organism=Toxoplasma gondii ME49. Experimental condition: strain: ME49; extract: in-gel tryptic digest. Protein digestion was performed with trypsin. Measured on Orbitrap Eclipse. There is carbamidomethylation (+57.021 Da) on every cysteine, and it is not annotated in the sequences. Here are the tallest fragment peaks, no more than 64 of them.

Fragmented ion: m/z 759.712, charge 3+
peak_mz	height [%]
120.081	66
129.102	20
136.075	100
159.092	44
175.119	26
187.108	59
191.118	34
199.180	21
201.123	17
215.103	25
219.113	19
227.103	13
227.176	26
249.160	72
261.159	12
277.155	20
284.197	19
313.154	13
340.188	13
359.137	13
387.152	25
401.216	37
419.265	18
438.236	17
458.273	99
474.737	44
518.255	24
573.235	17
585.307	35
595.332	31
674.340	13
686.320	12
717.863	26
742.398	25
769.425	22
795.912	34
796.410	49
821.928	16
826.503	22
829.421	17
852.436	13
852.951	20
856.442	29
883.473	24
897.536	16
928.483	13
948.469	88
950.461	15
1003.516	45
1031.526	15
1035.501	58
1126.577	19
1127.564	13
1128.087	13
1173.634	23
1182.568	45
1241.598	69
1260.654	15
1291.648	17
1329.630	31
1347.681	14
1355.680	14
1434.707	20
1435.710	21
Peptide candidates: {"AFESSLLSLFFSPGGQAHPER": 0.90}
PTMs: none
Elemental formula: C104H153N27O31
Intensity explained: 26%
Source protein: Uncharacterized protein (TGME49_219738, S8EQT6)
Residues: 1389-1409
Taxon: Toxoplasma gondii
Measured neutral mass: 2276.114 Da
Ions assigned: immonium F 120.081 | y1 175.119 | a2 191.118 | b2 219.113 | y3 401.216 | y9^2 474.737 | y10^2 518.255 | y15^2 821.928 | y9 948.469 | y10 1035.501 | y11 1182.568 | y12 1329.630
Apparently also in the isolation window: DVGDWLGVSSSGLFNFHPSVR/3 at m/z 759.38, with b2 215.103 | b4 387.152 | y4 458.273 | b5 573.235 | y5 595.332 | b6 686.320 | y6 742.398 | y7 856.442 | y8 1003.516 | y11 1260.654 | y12 1347.681